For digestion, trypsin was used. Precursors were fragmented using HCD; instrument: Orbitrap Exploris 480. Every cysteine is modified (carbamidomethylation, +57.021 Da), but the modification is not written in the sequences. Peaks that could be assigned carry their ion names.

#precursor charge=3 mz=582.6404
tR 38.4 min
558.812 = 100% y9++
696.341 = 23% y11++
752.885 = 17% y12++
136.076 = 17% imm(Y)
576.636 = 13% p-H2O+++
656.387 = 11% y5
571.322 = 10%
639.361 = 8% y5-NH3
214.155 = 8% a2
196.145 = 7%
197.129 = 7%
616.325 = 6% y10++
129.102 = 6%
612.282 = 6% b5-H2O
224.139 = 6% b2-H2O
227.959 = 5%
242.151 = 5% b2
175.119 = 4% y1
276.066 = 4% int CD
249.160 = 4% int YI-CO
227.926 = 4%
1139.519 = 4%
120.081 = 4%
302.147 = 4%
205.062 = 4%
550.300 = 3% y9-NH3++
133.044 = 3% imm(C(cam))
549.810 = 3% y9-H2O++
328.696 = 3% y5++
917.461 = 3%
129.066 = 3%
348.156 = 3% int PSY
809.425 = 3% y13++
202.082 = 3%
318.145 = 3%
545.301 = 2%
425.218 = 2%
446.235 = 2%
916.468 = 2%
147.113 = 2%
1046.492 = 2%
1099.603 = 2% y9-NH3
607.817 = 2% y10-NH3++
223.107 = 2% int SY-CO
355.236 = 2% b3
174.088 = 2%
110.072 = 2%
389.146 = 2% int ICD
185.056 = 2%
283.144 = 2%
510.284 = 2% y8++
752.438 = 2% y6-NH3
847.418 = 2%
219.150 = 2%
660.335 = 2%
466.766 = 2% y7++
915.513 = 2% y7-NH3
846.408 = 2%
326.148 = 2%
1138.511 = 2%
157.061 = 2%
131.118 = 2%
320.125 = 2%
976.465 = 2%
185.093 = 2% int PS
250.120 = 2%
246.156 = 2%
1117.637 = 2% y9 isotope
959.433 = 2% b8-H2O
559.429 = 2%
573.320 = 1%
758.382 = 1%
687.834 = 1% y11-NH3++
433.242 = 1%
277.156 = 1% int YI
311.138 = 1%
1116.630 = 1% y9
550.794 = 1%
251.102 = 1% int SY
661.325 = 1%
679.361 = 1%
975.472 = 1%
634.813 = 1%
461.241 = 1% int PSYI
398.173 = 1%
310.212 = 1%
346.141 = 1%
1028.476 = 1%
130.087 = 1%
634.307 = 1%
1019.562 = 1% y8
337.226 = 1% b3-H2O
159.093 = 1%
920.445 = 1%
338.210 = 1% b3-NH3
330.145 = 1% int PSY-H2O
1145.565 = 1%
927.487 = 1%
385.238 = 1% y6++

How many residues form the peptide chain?
Its length is 14 residues.

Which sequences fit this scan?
{"QLICDPSYIPERVR": "99%"}